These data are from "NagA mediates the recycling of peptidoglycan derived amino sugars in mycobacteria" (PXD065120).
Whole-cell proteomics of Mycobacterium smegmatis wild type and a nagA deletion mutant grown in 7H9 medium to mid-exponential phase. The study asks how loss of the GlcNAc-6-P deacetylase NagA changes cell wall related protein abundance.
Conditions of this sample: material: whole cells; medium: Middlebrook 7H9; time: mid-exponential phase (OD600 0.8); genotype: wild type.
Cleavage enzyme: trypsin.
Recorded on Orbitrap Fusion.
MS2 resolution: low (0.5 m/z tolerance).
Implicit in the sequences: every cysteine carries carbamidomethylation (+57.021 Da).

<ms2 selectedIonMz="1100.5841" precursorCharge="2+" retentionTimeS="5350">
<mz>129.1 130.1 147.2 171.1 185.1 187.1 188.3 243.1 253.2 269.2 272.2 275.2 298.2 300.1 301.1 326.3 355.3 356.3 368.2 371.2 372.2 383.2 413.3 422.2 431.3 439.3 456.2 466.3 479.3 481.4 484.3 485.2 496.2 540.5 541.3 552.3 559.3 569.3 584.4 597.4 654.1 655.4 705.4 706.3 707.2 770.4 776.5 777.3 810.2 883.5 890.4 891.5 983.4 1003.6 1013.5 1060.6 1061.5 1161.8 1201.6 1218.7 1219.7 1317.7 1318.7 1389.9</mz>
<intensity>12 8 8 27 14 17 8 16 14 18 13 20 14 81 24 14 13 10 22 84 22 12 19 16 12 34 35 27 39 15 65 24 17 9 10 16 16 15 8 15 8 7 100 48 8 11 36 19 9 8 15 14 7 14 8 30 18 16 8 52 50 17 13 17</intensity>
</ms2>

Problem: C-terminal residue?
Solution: It is lysine (K).

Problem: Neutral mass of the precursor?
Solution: 2199.154 Da, from (m/z − 1.00728) × 2.

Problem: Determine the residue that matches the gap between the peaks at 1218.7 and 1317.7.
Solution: The match is valine (V): gap 99.0, residue mass 99.1.

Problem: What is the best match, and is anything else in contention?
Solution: LGELAIGGTAVGTGLNAPEGFGAK 99%

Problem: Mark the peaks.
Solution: y1 at 147.2, b2 at 171.1, a3 at 272.2, y3 at 275.2, b3 at 300.1, b4 at 413.3, y4 at 422.2, a5 at 456.2, b5-H2O at 466.3, y5 at 479.3, b5 at 484.3, b5 isotope at 485.2, b6 at 597.4, y7 at 705.4, y7 isotope at 706.3, y8 at 776.5, y8 isotope at 777.3, b10 at 883.5, y9 at 890.4, y10 at 1003.6, y11 at 1060.6, y11 isotope at 1061.5, y12 at 1161.8, y13 at 1218.7, y13 isotope at 1219.7, y14 at 1317.7, y14 isotope at 1318.7

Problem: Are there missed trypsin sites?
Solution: No missed cleavages.

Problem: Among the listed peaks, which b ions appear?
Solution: b2, b3, b4, b5, b6 and b10.